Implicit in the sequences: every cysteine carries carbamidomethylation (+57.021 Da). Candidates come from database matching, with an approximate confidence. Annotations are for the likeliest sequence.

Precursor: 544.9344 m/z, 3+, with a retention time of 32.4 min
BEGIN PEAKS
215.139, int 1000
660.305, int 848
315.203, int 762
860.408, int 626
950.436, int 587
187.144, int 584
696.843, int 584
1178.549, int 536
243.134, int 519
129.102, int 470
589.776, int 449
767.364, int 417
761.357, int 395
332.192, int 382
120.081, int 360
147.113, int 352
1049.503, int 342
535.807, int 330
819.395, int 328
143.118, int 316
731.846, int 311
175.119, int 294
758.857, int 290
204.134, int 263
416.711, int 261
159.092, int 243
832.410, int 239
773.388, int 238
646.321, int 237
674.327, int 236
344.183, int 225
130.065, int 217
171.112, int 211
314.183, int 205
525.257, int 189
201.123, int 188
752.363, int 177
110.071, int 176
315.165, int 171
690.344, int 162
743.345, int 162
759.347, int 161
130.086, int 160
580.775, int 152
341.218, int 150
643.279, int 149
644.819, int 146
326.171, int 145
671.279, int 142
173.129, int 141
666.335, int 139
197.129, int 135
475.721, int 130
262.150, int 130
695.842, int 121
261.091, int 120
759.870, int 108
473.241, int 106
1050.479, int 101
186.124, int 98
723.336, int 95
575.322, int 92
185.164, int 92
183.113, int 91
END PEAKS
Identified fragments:
175.119	y1 +R
660.305	y5
773.388	y6 +L
731.846	y11^2+
767.364	y12^2+ +A
171.112	b2 +VA
674.327	b6
860.408	b7 +W
643.279	y5-NH3
723.336	y11-NH3^2+
758.857	y12-NH3^2+
143.118	a2
832.410	a7
159.092	imm(W)
Candidate: VAMRESWLNENQR (high, 99%)
Mods: none
Chemical formula: C68H109N23O22S
Calculated mass: 1631.7838 Da
Explained intensity: 25%
Bond coverage: 6 of 12
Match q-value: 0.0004
Precursor neutral mass: 1631.781 Da

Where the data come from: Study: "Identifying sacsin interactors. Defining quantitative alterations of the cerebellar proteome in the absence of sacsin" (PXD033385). The study's record names Homo sapiens and Mus musculus. The sample: strain: C57BL/6; material: cerebellum; genotype: wild type; extract: whole tissue lysate (8 M urea); method: Orbitrap Exploris 480. The proteins underwent trypsin digestion. The fragmentation method was HCD.